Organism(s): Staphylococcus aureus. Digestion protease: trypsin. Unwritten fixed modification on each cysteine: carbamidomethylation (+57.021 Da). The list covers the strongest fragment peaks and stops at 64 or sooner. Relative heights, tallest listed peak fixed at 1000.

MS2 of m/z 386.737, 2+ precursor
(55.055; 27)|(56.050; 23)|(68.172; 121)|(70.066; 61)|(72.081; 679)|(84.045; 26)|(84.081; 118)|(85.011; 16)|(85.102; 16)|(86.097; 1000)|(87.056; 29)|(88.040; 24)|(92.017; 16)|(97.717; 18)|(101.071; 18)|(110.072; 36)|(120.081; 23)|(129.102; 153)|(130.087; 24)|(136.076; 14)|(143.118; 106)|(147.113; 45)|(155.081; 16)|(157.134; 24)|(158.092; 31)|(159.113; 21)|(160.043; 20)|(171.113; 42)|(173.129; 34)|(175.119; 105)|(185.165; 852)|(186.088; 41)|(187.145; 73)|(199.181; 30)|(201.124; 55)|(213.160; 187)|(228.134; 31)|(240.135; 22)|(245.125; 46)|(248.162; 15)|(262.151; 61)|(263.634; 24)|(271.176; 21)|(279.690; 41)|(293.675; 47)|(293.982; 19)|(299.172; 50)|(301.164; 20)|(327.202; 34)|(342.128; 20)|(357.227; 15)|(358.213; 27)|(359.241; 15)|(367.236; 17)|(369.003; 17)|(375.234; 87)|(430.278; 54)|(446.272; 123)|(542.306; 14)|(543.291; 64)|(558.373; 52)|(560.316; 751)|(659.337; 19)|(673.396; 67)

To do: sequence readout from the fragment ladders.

Precursor (2+) at m/z 386.737: neutral mass 771.459 Da.

The y ions, taken from the C-terminus, build up from water plus a proton (19.018):
y1 175.119: +156.101 = R
y2 262.151: +87.032 = S
y3 375.234: +113.083 = L/I
y4 446.272: +71.038 = A
y5 560.316: +114.044 = N
y6 673.396: +113.080 = L/I
Subtracting the last y ion from MH+: 99.07 = V

Start at 1.007 (a proton) and follow the b series from the N-terminus:
b2 213.160: +212.153 = a gap (could be L/I + V, in either order)
b3 327.202: +114.042 = N

Assigned peptide VINALSR, theoretical mass 771.460 Da. The masses do not tell L from I, so that choice is not read from the ladders.

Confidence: high, 99%
Explained peaks: 72.081 [immonium V] | 86.097 [immonium L/I] | 87.056 [immonium N] | 158.092 [y1-NH3] | 173.129 [int. LS-CO] | 175.119 [y1] | 185.165 [a2] | 186.088 [int. NA] | 201.124 [int. LS] | 213.160 [b2] | 228.134 [int. IN] | 245.125 [y2-NH3] | 262.151 [y2] | 299.172 [int. INA] | 327.202 [b3] | 357.227 [y3-H2O] | 358.213 [y3-NH3] | 375.234 [y3] | 446.272 [y4] | 542.306 [y5-H2O] | 543.291 [y5-NH3] | 560.316 [y5] | 673.396 [y6]